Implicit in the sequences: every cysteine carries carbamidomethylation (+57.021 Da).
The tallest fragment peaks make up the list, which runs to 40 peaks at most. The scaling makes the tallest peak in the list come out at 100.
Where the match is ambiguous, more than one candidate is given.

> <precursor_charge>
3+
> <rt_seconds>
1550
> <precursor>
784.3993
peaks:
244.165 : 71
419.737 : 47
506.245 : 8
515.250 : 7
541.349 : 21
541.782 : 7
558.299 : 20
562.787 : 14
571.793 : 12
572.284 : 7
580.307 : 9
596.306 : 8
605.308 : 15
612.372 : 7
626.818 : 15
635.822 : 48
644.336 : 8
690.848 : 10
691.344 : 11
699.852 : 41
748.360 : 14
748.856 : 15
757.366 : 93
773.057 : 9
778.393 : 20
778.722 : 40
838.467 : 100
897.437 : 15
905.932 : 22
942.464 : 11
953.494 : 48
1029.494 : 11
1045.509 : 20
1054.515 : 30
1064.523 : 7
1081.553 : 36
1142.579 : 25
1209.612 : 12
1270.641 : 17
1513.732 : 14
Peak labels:
244.165  y2 +PK
612.372  y6
838.467  y8 +PE
419.737  y8++
953.494  y9 +D
1081.553  y10 +Q
1209.612  y11 +Q
605.308  y11++
558.299  b5
942.464  b9
1029.494  b10 +S
515.250  b10++
1142.579  b11 +L
571.793  b11++
1270.641  b12 +Q
635.822  b12++
699.852  b13++ +Q
1513.732  b14 +D
757.366  b14++
905.932  b17++ +PEA
1054.515  b20++ +PTV
1064.523  y10-NH3
596.306  y11-H2O++
506.245  b10-H2O++
562.787  b11-H2O++
626.818  b12-H2O++
690.848  b13-H2O++
691.344  b13-NH3++
748.360  b14-H2O++
748.856  b14-NH3++
1045.509  b20-H2O++
778.393  precursor-H2O+++
778.722  precursor-NH3+++
Match: TATQRPEGTSLQQDPEAPTVPK
ID confidence: highly likely, 90%
Modifications: none
Theoretical neutral mass: 2350.1765 Da
Error: -0.2 ppm
Precursor neutral mass: 2350.176 Da
Order not fixed by the main ion series: T1-R5, P6-T9, P15-E16, P18-V20, P21-K22

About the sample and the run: Experimental condition: run type: standard. The peptide ions were fragmented by HCD. The peptides are synthetic standards.